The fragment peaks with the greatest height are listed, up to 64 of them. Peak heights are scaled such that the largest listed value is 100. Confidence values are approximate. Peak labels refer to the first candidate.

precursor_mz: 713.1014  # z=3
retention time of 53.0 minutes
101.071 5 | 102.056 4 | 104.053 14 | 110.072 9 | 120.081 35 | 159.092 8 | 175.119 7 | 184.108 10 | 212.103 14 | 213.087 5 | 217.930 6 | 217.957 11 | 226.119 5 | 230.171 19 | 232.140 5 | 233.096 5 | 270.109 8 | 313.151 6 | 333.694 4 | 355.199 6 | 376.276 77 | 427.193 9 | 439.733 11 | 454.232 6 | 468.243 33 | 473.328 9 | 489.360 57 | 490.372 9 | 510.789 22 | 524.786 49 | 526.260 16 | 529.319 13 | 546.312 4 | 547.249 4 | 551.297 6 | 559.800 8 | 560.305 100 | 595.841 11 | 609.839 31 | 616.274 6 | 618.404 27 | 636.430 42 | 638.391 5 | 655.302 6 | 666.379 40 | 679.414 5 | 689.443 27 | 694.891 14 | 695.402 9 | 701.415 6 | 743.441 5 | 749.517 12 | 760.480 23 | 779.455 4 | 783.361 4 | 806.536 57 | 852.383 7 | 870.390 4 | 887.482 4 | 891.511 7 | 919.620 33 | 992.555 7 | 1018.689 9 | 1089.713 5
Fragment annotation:
  110.072 imm H
  120.081 imm F
  213.087 PD internal
  230.171 cleaved tag
  270.109 PDG internal
  333.694 b4 2+
  376.276 y1
  439.733 b6 2+
  454.232 PDGLA internal
  468.243 b7 2+
  489.360 y2
  524.786 b8 2+
  529.319 b3
  551.297 b9-H2O 2+
  560.305 b9 2+
  609.839 b10 2+
  636.430 y3
  666.379 b4
  679.414 y11-NH3 2+
  694.891 b12 2+
  749.517 y4
  806.536 y5
  919.620 y6
  1018.689 y7
Hits:
1. (tmt)-AVQ(deam)HPDGLAVLGIFLK(tmt) [0.95]
Modified residues: a TMT 6/10/11-plex tag on the N-terminus, deamidation on Q3 and a TMT 6/10/11-plex tag on K16
Chemical formula: C95[13C]8H167N21[15N]2O25
Monoisotopic mass: 2136.2713 Da
Error: +5.2 ppm
Matched intensity: 65%
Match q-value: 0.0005
Source protein: Carbonic anhydrase 2 (Ca2, P27139)
Position in protein: 133-148
Taxon: Rattus norvegicus
Precursor neutral mass: 2136.282 Da

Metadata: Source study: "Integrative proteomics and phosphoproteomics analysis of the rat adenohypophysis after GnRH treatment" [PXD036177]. In terms of species, the sample is from Rattus norvegicus. Recorded for this sample: material: adenohypophysis; multiplexed conditions: negative control and GnRH (gonadorelin) treated. Protease: trypsin. Spectra were acquired by HCD fragmentation; the instrument was Q Exactive HF.